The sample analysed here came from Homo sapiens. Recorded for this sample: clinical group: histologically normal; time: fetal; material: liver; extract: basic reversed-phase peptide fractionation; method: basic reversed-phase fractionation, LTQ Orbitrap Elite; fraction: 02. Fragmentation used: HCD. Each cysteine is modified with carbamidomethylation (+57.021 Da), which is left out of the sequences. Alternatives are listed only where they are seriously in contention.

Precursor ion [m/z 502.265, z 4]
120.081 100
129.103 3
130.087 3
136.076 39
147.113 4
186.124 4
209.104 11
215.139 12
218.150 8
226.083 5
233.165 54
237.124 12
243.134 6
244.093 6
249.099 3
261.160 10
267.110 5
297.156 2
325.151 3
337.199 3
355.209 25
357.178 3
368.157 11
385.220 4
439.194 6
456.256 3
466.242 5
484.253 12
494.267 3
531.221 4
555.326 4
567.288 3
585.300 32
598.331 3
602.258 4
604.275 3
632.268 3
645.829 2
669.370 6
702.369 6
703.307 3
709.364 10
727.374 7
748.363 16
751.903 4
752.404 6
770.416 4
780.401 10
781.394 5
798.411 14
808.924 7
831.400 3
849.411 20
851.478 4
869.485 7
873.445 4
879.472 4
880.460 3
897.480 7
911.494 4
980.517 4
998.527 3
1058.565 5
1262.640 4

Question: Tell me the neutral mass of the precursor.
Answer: The expression (m/z − 1.00728) × 4 evaluates to 2005.031 Da.

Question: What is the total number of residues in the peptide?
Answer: Its length is 17 residues.

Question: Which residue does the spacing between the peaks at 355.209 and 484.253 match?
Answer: Spacing 129.044 -> glutamate (E), residue mass 129.043.

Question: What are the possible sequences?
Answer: FLENVIRDAVTYTEHAK (very high, 99%)

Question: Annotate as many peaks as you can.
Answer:
| m/z | ion |
|---|---|
| 120.081 | immonium F |
| 233.165 | a2 |
| 136.076 | immonium Y |
| 585.300 | y5 |
| 355.209 | y3 |
| 849.411 | y7 |
| 748.363 | y6 |
| 215.139 | int LE-CO |
| 484.253 | y4 |
| 209.104 | int HA |
| 368.157 | int TEH |
| 261.160 | b2 |
| 218.150 | y2 |
| 808.924 | y14 2+ |
| 439.194 | int TEHA |
| 243.134 | int LE |
| 752.404 | y13 2+ iso1 |
| 702.369 | y12 2+ |
| 244.093 | int EN |
| 226.083 | int EN-H2O |
| 267.110 | int EH |
| 1058.565 | b9 |
| 466.242 | y4-H2O |
| 873.445 | y15 2+ |
| 147.113 | y1 |
| 385.220 | int IRD |
| 751.903 | y13 2+ |
| 531.221 | int YTEH |
| 494.267 | b8 2+ |
| 129.103 | y1-H2O |
| 456.256 | int IRDA |
| 567.288 | y5-H2O |
| 357.178 | int LEN |
| 130.087 | y1-NH3 |
| 831.400 | y7-H2O |
| 249.099 | int EH-H2O |
| 337.199 | y3-H2O |
| 645.829 | y11 2+ |

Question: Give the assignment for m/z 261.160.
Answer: m/z 261.160 is b2: the first 2 residues (FL), charge 1+.